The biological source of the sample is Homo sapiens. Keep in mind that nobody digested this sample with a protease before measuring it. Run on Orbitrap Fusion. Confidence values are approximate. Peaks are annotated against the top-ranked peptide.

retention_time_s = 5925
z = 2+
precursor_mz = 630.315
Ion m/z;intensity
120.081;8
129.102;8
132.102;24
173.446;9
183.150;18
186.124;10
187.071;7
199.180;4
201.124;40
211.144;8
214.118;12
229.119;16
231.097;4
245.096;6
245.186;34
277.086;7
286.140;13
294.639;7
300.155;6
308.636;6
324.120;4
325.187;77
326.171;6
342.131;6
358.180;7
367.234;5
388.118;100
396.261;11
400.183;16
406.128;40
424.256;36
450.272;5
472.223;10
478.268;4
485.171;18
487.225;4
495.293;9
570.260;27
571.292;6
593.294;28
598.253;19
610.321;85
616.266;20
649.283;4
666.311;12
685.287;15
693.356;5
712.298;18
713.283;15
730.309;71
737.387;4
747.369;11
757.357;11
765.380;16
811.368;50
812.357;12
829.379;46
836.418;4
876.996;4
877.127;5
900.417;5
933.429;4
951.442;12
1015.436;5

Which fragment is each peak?
| m/z | ion |
|---|---|
| 132.102 | y1 +I |
| 245.186 | y2 +L |
| 406.128 | b3 +EEM(ox) |
| 616.266 | b5 +PL |
| 730.309 | b6 +N |
| 829.379 | b7 +V |
| 900.417 | b8 +A |
| 1015.436 | b9 +D |
| 342.131 | b3-CH4SO |
| 388.118 | b3-H2O |
| 485.171 | b4-H2O |
| 598.253 | b5-H2O |
| 666.311 | b6-CH4SO |
| 712.298 | b6-H2O |
| 713.283 | b6-NH3 |
| 765.380 | b7-CH4SO |
| 811.368 | b7-H2O |
| 812.357 | b7-NH3 |
| 836.418 | b8-CH4SO |
| 951.442 | b9-CH4SO |
| 231.097 | a2 |
| 183.150 | int. PL-CO |
| 186.124 | int. NV-CO |
| 187.071 | int. AD |
| 201.124 | int. DL-CO |
| 211.144 | int. PL |
| 214.118 | int. NV |
| 229.119 | int. DL |
| 245.096 | int. M(ox)P |
| 277.086 | int. EM(ox) |
| 286.140 | int. VAD |
| 300.155 | int. ADL |
| 325.187 | int. PLN |
| 358.180 | int. M(ox)PL |
| 400.183 | int. NVAD |
| 424.256 | int. PLNV |
| 472.223 | int. M(ox)PLN |
| 487.225 | int. EM(ox)PL |
| 495.293 | int. PLNVA |
| 610.321 | int. PLNVAD |

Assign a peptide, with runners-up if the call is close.
EEM(ox)PLNVADLI [99%]